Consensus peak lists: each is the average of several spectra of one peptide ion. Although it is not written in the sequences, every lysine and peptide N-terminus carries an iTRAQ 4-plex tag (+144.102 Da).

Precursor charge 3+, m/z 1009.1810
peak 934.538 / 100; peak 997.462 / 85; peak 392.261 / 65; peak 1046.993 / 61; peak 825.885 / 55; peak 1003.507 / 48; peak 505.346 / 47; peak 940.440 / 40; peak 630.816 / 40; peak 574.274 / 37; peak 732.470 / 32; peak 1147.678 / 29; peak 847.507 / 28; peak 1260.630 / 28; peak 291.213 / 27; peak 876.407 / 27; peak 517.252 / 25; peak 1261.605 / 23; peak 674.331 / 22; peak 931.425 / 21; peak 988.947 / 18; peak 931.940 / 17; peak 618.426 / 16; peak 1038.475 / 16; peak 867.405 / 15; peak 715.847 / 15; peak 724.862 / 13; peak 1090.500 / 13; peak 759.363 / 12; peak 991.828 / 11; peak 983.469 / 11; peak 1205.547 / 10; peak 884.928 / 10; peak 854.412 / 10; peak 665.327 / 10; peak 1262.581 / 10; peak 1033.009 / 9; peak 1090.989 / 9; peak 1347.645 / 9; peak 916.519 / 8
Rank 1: EEKNEDNISTSDTQNVSNNIITK (0.99)
PTMs: only the fixed ones | Calculated monoisotopic mass: 3024.5213 Da | Intensity explained: 77% | Cleavages seen: 16 of 22
Fragment annotation: b15(2+) = 997.462, y2 = 392.261, b16(2+) = 1046.993, b12(2+) = 825.885, p-NH3(3+) = 1003.507, y3 = 505.346, b14(2+) = 940.440, b8(2+) = 630.816, b7(2+) = 574.274, y5 = 732.470, b8 = 1260.630, y1 = 291.213, b13(2+) = 876.407, b6(2+) = 517.252, b9(2+) = 674.331, b14-H2O(2+) = 931.425, b15-NH3(2+) = 988.947, b14-H2O(2+) 13C = 931.940, y4 = 618.426, b16-NH3(2+) = 1038.475, b13-H2O(2+) = 867.405, b10-H2O(2+) = 715.847, b10(2+) = 724.862, b17(2+) = 1090.500, b11-H2O(2+) = 759.363, b9-H2O(2+) = 665.327, b17(2+) 13C = 1090.989, b9 = 1347.645, y7-NH3 = 916.519

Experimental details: Sample organism: Plasmodium falciparum. Fragmented by HCD.